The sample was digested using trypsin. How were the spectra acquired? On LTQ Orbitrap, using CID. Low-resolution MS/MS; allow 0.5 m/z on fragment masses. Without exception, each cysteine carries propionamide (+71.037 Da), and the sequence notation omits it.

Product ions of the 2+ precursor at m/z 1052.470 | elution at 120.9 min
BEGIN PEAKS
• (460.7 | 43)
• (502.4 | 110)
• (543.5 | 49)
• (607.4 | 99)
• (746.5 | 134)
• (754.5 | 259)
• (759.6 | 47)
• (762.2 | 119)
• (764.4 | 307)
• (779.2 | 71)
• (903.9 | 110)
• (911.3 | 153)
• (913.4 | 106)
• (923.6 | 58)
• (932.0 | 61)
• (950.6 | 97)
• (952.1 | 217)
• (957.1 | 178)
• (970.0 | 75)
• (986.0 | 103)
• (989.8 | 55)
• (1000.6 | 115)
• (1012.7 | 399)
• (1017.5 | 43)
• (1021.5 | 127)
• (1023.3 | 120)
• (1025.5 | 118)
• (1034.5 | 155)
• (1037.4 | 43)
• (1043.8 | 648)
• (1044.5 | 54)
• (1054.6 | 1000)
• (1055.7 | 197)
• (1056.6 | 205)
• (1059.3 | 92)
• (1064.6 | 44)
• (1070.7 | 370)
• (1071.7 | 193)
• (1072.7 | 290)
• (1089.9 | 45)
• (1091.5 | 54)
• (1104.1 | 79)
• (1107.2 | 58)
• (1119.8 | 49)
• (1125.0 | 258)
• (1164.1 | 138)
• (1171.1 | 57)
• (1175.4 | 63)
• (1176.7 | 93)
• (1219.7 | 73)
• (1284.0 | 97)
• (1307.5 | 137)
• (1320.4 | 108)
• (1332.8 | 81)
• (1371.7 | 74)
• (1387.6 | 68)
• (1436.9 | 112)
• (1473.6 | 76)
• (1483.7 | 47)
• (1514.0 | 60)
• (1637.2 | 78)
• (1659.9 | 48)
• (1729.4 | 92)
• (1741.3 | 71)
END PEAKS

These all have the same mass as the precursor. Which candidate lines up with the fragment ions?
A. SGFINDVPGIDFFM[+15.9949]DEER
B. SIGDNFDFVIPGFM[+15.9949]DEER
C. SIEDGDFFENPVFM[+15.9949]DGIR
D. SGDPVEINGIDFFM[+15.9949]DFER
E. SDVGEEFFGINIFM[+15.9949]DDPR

C fits best. A count of matched b and y ions gives 4 for A, 2 for B, 10 for C, 0 for D and 4 for E.

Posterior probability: 0.99
Ion assignments: 607.4: y5, 754.5: y6, 950.6: y8, 1064.6: y9, 1659.9: y14, 502.4: b5, 764.4: b7, 911.3: b8, 1176.7: y10-NH3, 746.5: b7-H2O, 1332.8: b12-H2O, 1043.8: precursor-H2O²⁺